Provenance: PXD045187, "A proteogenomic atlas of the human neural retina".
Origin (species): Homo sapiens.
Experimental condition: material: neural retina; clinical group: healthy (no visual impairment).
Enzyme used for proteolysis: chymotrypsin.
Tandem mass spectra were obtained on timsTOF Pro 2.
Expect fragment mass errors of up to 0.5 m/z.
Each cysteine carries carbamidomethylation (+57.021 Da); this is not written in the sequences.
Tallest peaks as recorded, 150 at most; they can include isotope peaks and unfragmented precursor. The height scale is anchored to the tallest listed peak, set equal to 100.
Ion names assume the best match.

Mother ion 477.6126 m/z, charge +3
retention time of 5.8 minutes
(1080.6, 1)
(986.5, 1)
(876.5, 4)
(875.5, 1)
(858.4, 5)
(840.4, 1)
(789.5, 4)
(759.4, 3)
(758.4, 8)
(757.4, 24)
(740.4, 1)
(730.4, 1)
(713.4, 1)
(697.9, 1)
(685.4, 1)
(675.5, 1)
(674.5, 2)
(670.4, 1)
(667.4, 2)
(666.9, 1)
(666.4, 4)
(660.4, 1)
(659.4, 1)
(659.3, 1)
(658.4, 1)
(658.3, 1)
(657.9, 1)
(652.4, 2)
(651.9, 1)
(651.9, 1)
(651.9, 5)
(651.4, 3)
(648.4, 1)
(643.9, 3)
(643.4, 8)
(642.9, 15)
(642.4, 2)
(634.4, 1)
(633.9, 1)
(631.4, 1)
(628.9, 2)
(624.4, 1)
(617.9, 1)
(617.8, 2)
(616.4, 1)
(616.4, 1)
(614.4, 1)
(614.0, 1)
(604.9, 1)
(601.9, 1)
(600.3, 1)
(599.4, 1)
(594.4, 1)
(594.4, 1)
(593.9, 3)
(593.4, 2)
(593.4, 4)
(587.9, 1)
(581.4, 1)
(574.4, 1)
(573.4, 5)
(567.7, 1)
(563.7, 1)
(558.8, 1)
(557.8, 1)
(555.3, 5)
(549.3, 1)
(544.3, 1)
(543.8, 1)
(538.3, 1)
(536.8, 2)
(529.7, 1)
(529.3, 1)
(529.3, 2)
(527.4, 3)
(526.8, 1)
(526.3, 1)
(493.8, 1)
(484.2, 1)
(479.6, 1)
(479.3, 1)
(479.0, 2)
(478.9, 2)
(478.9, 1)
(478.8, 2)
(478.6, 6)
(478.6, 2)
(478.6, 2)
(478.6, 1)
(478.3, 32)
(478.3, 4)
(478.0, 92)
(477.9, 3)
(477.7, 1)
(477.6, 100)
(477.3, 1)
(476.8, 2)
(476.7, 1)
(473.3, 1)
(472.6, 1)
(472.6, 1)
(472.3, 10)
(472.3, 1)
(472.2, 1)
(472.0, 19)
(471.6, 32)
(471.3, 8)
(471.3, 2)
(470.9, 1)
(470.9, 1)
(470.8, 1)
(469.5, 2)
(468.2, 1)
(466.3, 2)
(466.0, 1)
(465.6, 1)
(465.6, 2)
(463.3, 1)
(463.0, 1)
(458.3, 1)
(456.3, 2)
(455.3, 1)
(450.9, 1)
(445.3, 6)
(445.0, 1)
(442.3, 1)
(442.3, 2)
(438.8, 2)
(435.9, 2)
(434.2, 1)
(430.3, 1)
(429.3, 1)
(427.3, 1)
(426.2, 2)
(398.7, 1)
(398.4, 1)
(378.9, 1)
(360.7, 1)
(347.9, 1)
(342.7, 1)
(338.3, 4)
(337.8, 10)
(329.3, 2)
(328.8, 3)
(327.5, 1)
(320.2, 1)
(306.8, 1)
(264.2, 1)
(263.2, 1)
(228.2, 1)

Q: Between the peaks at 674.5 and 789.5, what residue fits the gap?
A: A gap of 115.0 fits aspartate (D), residue mass 115.0.

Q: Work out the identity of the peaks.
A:
y4	445.3
y5	573.4
y6	674.5
y6++	337.8
y7	789.5
y8	876.5
y12++	666.4
b4	456.3
b5	555.3
b6	642.4
b7	757.4
b8	858.4
b9	986.5
b12++	642.9
y6-H2O++	328.8
a5	527.4
precursor-H2O+++	471.6
y5 iso1	574.4
b7 iso1	758.4

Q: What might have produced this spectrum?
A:
1) VERAVSDTKKAVK [very high]

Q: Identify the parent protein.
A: Syntaxin-1A (STX1A, Q16623), residues 244 to 256; number of other genes with the same peptide: 1.